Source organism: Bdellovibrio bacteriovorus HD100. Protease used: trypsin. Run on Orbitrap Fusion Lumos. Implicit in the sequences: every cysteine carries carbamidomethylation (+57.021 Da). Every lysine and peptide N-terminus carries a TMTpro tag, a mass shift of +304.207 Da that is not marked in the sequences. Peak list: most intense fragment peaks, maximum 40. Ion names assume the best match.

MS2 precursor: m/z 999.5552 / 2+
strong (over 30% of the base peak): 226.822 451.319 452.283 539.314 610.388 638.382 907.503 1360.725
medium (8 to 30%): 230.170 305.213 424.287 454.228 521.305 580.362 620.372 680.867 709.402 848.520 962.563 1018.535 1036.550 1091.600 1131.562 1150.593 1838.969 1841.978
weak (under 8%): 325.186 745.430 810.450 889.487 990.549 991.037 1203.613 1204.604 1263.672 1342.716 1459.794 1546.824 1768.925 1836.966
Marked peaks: 451.319 [y1], 580.362 [y2], 709.402 [y3], 810.450 [y4], 907.503 [y5], 1036.550 [y6], 1150.593 [y7], 1263.672 [y8], 1360.725 [y9], 680.867 [y9++], 1459.794 [y10], 1546.824 [y11], 452.283 [b1], 539.314 [b2], 638.382 [b3], 848.520 [b5], 962.563 [b6], 1091.600 [b7], 889.487 [y5-H2O], 1018.535 [y6-H2O], 1342.716 [y9-H2O], 521.305 [b2-H2O], 620.372 [b3-H2O], 424.287 [a1], 610.388 [a3], 990.549 [precursor-H2O++], 991.037 [precursor-NH3++], 325.186 [internal PIN], 454.228 [internal PINE], 305.213 [tag ion]
Candidates:
#1 FSVPINEPTEEK, 0.99
PTMs: only the fixed ones
Molecular formula: C78[13C]14H146N16[15N]4O28
Theoretical neutral mass: 1997.0967 Da
Mass error: -0.4 ppm
Bonds covered: 11 of 11
Observed mass: 1997.096 Da